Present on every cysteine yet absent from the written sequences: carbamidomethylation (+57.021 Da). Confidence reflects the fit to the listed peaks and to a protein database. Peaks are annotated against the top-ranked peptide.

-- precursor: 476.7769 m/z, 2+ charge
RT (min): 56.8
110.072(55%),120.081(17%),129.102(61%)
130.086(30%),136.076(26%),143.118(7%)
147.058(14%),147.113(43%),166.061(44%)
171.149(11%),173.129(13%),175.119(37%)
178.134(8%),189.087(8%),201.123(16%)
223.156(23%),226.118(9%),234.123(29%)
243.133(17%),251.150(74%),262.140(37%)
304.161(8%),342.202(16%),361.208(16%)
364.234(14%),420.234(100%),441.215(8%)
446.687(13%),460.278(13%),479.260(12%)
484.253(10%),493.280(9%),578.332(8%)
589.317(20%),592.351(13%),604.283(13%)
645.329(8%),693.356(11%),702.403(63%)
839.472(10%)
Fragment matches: y1 +K 147.113 | y2 +D 262.140 | y3 +V 361.208 | y4 +V 460.278 | y5 +E 589.317 | y6 +L 702.403 | y7^2 +H 420.234 | b2 +IH 251.150 | b3 +L 364.234 | b4 +E 493.280 | b5 +V 592.351 | y1-H2O 129.102 | y1-NH3 130.086 | a2 223.156 | LE internal 243.133 | LEV internal 342.202 | HLEV internal 479.260 | Imm-H 110.072
Proposed sequence: IHLEVVDK 0.99
Calculated mass: 951.5389 Da | Error: +0.3 ppm | Bond coverage: 7 of 7 | Taxon: Mus musculus | Observed mass: 951.539 Da

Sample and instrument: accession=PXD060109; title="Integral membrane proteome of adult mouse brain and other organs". Material from Mus musculus was analysed. Conditions of this sample: genotype: wild type; material: skeletal muscle; extract: integral membrane fraction (carbonate-extracted); time: adult. Protease used: trypsin.